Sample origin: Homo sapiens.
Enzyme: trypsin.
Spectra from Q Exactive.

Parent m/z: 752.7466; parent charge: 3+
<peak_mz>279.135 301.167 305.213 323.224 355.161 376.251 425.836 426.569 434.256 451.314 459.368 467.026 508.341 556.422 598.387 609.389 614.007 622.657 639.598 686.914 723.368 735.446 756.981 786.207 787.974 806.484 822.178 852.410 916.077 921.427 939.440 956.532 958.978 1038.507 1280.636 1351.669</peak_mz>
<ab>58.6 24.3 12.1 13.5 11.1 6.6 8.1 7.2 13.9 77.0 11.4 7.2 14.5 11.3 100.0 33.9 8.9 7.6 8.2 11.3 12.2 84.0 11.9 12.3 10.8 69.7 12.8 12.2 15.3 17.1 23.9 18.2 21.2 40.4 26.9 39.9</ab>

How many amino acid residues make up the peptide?
It contains 15 residues.

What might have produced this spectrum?
#1 (+304.21)-ETGMESVIEAVAHFK(+304.21) (99%)

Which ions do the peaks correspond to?
598.39 [y2] | 735.45 [y3] | 806.48 [y4] | 1038.51 [b7] | 1351.67 [b10] | 1280.64 [b9] | 939.44 [b6] | 921.43 [b6-18] | 434.26 [b1] | 852.41 [b5] | 723.37 [b4] | 305.21 [tag ion]

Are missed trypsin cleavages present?
The peptide contains none.

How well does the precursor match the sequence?
The deviation from the calculated m/z of 752.7445 is +2.8 ppm.

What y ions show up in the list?
y2, y3 and y4.

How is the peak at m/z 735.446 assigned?
The ion y3 gives the peak at m/z 735.446; it corresponds to the last 3 residues (HFK), charge 1+.